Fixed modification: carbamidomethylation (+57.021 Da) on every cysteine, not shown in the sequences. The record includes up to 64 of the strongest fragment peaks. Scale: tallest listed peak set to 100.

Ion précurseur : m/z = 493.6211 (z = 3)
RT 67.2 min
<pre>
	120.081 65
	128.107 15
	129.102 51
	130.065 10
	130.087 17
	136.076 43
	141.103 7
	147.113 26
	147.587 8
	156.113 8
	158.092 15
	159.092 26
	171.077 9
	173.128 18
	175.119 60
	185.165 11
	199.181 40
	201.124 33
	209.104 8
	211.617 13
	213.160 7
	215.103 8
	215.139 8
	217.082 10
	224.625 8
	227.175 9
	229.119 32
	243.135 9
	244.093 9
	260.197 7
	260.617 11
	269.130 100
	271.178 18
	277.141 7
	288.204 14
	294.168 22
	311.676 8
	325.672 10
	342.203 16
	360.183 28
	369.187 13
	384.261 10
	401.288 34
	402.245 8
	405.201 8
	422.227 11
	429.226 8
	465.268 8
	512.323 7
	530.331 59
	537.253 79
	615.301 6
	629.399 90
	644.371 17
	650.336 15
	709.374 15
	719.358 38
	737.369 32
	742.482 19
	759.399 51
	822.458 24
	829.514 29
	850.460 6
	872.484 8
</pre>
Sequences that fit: {"RHQDLSIVELLR": "almost certain, 99%"}
Molecular formula: C64H111N21O19; Calculated monoisotopic mass: 1477.8365 Da; Matched intensity: 70%; Cleavages seen: 10 of 11; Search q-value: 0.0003; Precursor neutral mass: 1477.841 Da; Order not fixed by the main ion series: R1-H2
Marked peaks:
269.130	b4 2+
629.399	y5
537.253	b4
175.119	y1
530.331	y4
199.181	internal-LL-CO
719.358	b6-H2O
401.288	y3
201.124	internal-LS
737.369	b6
229.119	internal-DL
829.514	y7
360.183	b6-H2O 2+
822.458	a7
294.168	b2
742.482	y6
173.128	internal-LS-CO
271.178	y2-NH3
342.203	internal-IVE
158.092	y1-NH3
650.336	b5
709.374	a6
288.204	y2
211.617	b3 2+
369.187	b6 2+
185.165	internal-IV-CO
422.227	b3
260.617	b4-NH3 2+
384.261	y3-NH3
325.672	b5 2+
227.175	internal-LL
243.135	internal-EL
244.093	internal-QD
147.587	b2 2+
405.201	b3-NH3
215.139	internal-EL-CO
213.160	internal-IV
512.323	y4-H2O
277.141	b2-NH3
850.460	b7

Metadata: Protease for the digest: trypsin. The measurements used Q Exactive as the mass spectrometer and HCD for fragmentation.